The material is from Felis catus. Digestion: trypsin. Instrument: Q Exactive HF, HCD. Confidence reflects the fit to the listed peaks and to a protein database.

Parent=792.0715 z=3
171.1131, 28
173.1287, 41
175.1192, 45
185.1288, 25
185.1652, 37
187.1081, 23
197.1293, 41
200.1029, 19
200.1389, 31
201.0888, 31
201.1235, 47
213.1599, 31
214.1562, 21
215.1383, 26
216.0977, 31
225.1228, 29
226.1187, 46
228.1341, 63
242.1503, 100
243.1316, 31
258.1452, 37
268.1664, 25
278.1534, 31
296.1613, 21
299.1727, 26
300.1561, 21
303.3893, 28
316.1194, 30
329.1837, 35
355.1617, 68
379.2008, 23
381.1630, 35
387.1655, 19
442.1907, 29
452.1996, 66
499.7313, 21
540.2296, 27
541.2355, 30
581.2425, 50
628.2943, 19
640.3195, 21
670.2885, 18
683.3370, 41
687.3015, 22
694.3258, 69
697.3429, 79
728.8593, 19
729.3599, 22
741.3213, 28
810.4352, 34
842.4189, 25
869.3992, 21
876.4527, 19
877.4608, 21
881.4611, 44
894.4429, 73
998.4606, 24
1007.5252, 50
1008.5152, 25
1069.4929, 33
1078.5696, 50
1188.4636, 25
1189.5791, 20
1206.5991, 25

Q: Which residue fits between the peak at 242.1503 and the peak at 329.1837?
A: They sit 87.0334 apart, and that matches serine (S) (residue mass 87.0320).

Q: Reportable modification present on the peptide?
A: None to report.

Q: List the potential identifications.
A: IQSPQEWEAVQALTVLEACMK
P(correct): 99%

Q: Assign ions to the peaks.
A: {"a2": 214.1562, "b2-NH3": 225.1228, "b2": 242.1503, "y2": 278.1534, "AVQ internal": 299.1727, "EAV internal": 300.1561, "b3": 329.1837, "PQE internal": 355.1617, "y3": 381.1630, "WEA internal": 387.1655, "SPQE internal": 442.1907, "y4": 452.1996, "y5": 581.2425, "PQEWE internal": 670.2885, "b6": 683.3370, "y6": 694.3258, "PQEWEA internal": 741.3213, "y8": 894.4429, "b8": 998.4606, "y9": 1007.5252, "b9": 1069.4929, "y10": 1078.5696}